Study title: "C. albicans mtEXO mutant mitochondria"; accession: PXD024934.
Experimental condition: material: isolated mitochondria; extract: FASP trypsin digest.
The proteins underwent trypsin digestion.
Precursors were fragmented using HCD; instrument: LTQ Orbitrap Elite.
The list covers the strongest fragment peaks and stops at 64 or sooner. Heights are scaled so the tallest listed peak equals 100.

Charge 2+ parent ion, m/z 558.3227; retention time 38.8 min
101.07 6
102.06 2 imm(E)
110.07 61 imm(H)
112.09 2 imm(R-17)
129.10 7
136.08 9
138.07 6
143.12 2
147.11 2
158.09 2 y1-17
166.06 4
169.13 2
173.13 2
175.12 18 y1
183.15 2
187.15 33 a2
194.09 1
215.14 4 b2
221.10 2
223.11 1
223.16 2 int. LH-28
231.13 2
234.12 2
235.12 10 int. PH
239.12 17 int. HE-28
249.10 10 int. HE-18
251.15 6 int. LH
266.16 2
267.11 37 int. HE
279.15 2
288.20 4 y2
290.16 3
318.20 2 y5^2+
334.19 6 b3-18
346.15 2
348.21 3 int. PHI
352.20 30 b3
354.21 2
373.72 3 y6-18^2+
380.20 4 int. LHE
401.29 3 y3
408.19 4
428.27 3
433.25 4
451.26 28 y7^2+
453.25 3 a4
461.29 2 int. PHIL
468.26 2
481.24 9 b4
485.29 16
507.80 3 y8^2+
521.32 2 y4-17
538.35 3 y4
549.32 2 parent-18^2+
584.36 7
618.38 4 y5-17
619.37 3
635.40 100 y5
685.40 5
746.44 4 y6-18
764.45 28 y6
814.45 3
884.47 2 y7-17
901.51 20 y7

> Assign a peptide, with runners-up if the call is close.
TLHEPHILR [0.99]
Probable co-eluting peptide: KHTLSYQETVGGPVR, charge 3, m/z 557.97; its peaks: b2 266.16, y4 428.27, y5 485.29, y6 584.36, y7 685.40, y8 814.45